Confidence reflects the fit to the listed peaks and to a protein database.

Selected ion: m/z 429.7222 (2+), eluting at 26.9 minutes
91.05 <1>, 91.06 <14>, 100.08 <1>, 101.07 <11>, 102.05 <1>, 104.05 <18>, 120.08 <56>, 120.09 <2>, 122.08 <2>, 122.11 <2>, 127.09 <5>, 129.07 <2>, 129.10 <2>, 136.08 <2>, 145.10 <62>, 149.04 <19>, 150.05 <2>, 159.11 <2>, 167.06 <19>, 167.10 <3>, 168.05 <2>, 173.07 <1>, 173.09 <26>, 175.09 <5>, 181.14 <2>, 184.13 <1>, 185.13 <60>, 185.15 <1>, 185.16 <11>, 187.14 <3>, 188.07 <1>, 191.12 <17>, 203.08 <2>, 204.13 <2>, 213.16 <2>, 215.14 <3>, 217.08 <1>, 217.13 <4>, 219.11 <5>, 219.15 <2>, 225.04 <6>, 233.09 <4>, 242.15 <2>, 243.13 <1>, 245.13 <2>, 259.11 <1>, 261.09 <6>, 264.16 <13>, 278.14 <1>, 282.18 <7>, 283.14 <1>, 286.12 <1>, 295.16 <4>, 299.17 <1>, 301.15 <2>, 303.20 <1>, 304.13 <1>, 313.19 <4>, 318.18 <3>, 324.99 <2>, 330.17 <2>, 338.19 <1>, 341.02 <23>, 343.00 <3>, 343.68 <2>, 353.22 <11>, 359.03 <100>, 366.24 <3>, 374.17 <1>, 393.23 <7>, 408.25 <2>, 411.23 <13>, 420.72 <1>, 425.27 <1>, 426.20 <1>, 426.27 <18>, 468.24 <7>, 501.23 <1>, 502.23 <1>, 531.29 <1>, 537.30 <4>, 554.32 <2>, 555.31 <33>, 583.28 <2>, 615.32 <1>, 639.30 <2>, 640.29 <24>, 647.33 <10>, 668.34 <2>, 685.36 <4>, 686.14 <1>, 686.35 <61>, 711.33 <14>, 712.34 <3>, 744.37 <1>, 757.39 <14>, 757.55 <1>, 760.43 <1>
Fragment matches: 185.13 [y1+ +R(+10.01)]; 313.19 [y2+ +Q]; 426.27 [y3+ +L]; 555.31 [y4+ +E]; 686.35 [y5+ +M]; 343.68 [y5++]; 757.39 [y6+ +A]; 173.09 [b2+ +TA]; 304.13 [b3+ +M]; 537.30 [y4-H2O+]; 668.34 [y5-H2O+]; 286.12 [b3-H2O+]; 145.10 [a2+]; 420.72 [p-H2O++]; 374.17 [int(MEL)]; 502.23 [int(MELQ)]; 101.07 [Imm-Q]; 102.05 [Imm-E]; 104.05 [Imm-M]
Match: TAMELQR(+10.01), 0.99
PTMs: a heavy SILAC label on R7; Calculated monoisotopic mass: 857.4305 Da; Share of listed intensity explained: 39%; Backbone bonds with an ion: 6 of 6; From protein: SWI/SNF-related matrix-associated actin-dependent regulator of chromatin subfamily A member 5 (SMARCA5, O60264); Protein positions: 993-999; Neutral mass: 857.430 Da; Order taken from the database: none

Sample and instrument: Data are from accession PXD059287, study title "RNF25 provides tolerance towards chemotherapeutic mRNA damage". Species: Homo sapiens. Recorded for this sample: strain: HAP1; material: cells; dose: 5 µM; time: 4 hours; extract: diGly (ubiquitin remnant) peptide enrichment. Digestion of the proteins employed trypsin. Note that the data were acquired on Q Exactive Plus with HCD fragmentation.